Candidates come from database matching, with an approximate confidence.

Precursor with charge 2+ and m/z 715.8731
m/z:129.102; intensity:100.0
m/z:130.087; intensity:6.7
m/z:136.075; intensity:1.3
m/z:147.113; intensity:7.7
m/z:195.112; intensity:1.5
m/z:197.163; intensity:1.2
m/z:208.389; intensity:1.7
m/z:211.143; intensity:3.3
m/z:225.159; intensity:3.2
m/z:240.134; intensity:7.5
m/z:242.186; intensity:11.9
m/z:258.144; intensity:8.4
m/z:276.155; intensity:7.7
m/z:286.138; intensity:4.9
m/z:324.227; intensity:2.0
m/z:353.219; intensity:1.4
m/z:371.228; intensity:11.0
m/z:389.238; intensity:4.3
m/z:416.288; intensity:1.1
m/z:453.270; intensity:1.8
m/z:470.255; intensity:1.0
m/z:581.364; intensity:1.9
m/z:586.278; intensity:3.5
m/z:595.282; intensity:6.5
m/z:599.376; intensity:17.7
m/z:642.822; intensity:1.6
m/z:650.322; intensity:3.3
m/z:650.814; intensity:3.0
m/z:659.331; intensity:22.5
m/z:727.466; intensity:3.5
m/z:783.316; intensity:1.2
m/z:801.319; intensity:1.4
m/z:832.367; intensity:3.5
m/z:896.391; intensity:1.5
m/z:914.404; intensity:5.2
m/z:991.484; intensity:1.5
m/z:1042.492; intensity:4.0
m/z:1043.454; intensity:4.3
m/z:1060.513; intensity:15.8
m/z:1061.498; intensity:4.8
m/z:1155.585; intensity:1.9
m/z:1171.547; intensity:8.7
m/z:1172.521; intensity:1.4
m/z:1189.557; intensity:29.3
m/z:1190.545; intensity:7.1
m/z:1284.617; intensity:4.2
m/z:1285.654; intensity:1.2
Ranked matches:
1) [Delta:H(2)C(2)]-NVQEKC[Carbamidomethyl]EKLEK, 90%
Modifications: an acetaldehyde adduct on the N-terminus and carbamidomethylation on C6; Explained intensity: 49%; Bond coverage: 5 of 10; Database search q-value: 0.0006; From protein: Ankyrin repeat domain-containing protein 18A (ANKRD18A, Q8IVF6); Position in protein: 783-793; Taxon: Homo sapiens; Observed mass: 1429.732 Da; Stretches of unproven order: N1-V2, Q3-E7
Annotation: 147.113: y1 +K, 276.155: y2 +E, 389.238: y3 +L, 240.134: b2 +[Delta:H(2)C(2)]-NV, 914.404: b7, 1042.492: b8 +K, 1155.585: b9 +L, 1284.617: b10 +E, 642.822: b10^2, 129.102: y1-18, 130.087: y1-17, 258.144: y2-18, 371.228: y3-18, 896.391: b7-18

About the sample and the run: In terms of species, the sample is from Homo sapiens. The sample was digested using trypsin. MS/MS acquired on Q Exactive HF.